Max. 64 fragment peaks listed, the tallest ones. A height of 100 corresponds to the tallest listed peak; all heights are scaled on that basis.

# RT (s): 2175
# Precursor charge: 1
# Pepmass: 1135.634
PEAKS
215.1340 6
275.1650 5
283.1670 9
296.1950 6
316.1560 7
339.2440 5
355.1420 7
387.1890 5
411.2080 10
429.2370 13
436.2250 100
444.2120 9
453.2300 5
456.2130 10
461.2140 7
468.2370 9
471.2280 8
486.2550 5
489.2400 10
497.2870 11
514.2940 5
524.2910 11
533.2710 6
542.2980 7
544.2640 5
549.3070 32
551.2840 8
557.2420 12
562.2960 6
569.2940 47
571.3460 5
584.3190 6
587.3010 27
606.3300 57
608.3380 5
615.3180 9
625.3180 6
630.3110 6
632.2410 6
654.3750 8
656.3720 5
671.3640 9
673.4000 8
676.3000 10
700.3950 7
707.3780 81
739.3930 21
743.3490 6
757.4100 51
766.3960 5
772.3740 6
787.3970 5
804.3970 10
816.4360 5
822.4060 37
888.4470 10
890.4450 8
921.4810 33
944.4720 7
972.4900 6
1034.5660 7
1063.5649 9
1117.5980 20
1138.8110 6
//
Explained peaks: 436.2250 = y4; 549.3070 = y5 +I; 606.3300 = y6 +G; 707.3780 = y7 +T; 822.4060 = y8 +D; 921.4810 = y9 +V; 1034.5660 = y10 +I; 429.2370 = b4; 587.3010 = b6 +TG; 700.3950 = b7 +I; 757.4100 = b8 +G; 888.4470 = b9 +M; 804.3970 = y8-H2O; 569.2940 = b6-H2O; 739.3930 = b8-H2O; 1117.5980 = p-H2O; 316.1560 = internal VDT; 387.1890 = internal DTGI
Best match: TIVDTGIGMTK
Posterior probability: 0.45
Lower-ranked matches: TLVDTGIGMTK, 0.45

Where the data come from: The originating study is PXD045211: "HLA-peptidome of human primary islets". Biological source: Homo sapiens. Recorded for this sample: material: pancreatic islets; clinical group: non-diabetic donor; treatment: none (untreated); extract: HLA class I-bound peptides (W6/32 immunoprecipitation). These peptides were analyzed without prior protease digestion. Measured on timsTOF SCP.